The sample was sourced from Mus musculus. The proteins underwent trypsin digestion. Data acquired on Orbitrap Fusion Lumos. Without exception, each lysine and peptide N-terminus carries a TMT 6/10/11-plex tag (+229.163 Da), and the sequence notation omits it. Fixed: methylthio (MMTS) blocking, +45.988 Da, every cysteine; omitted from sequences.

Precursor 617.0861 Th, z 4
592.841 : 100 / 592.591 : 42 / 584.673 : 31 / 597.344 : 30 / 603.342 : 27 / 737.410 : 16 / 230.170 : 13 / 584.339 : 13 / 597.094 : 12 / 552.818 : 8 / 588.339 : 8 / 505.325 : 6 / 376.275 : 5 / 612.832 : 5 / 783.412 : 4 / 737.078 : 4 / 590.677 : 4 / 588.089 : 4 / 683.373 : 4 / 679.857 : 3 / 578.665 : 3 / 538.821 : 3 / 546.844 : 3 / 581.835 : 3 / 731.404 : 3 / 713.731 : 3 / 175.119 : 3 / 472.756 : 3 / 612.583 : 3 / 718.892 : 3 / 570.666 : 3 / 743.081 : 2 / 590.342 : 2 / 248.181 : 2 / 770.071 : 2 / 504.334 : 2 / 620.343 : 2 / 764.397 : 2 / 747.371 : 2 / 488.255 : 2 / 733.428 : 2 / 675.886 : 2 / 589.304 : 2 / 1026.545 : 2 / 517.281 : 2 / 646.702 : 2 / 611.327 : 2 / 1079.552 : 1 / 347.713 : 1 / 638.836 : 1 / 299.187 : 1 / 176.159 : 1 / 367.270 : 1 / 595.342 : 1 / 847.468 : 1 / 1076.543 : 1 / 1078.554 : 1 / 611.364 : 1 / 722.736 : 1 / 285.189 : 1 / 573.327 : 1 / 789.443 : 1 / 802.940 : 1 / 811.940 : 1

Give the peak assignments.
230.170: whole tag | 367.270: y2++ | 376.275: y1 | 505.325: y4++ | 546.844: y5-H3PO4++ | 592.591: precursor-H3PO4++++ | 592.841: precursor-H3PO4++++ iso1 | 611.364: y6-H3PO4++ | 612.583: precursor-H2O++++ | 612.832: precursor-NH3++++ | 620.343: b4 | 675.886: y7-H3PO4++ | 679.857: b10-H3PO4++ | 733.428: b5

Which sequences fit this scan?
TTSTLQREET[Phospho]FEKK, 0.99

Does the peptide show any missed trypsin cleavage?
missed=2; after R7 and K13.

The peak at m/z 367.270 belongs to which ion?
The peak at m/z 367.270 belongs to y2++, i.e. the last 2 residues (KK), charge 2+.